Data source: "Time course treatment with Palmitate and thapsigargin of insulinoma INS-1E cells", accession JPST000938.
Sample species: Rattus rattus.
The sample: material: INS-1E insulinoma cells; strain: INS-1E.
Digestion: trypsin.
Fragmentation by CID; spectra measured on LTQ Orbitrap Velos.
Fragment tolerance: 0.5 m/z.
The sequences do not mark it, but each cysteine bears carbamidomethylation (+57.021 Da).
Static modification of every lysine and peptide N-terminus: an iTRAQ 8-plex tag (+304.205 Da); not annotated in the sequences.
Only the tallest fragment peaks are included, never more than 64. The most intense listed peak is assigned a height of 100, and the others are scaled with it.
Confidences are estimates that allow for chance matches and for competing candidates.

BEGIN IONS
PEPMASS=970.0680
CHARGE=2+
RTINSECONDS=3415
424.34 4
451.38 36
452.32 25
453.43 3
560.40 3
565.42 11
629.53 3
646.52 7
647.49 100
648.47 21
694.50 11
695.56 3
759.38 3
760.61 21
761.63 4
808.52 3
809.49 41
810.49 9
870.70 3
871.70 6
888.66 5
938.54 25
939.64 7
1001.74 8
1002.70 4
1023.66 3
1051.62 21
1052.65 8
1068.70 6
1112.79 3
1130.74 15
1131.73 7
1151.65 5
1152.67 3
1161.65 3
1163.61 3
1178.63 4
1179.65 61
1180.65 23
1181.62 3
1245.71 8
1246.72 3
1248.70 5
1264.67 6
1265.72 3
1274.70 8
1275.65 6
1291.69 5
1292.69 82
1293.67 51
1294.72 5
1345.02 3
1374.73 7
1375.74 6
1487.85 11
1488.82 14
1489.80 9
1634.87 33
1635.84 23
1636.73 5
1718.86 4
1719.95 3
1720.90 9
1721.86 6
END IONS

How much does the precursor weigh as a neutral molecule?
With 1.00728 as the proton mass, (m/z − 1.00728) × 2 = 1938.121 Da.

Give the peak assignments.
451.38: y1 +K
647.49: y3 +PV
760.61: y4 +I
888.66: y5 +Q
1001.74: y6 +L
1130.74: y7 +E
1245.71: y8 +D
1374.73: y9 +E
1487.85: y10 +I
452.32: b1 +F
565.42: b2 +I
694.50: b3 +E
809.49: b4 +D
938.54: b5 +E
1051.62: b6 +L
1179.65: b7 +Q
1292.69: b8 +I
1488.82: b10 +PV
629.53: y3-H2O
870.70: y5-H2O
871.70: y5-NH3
1112.79: y7-H2O
1161.65: b7-H2O
1274.70: b8-H2O
424.34: a1
1023.66: a6
1151.65: a7
1264.67: a8
453.43: b1 13C
648.47: y3 13C
695.56: b3 13C
761.63: y4 13C
810.49: b4 13C
939.64: b5 13C
1002.70: y6 13C
1052.65: b6 13C
1131.73: y7 13C
1180.65: b7 13C
1246.72: y8 13C
1293.67: b8 13C
1375.74: y9 13C
1489.80: b10 13C

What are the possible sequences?
FIEDELQIPVK [firm]

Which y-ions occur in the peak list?
y1, y3, y4, y5, y6, y7, y8, y9 and y10.

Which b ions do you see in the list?
b1, b2, b3, b4, b5, b6, b7, b8 and b10.

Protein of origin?
Adenylosuccinate synthetase isozyme 2 (Adss2, A6JGD7, Rattus norvegicus), residues 431 to 441.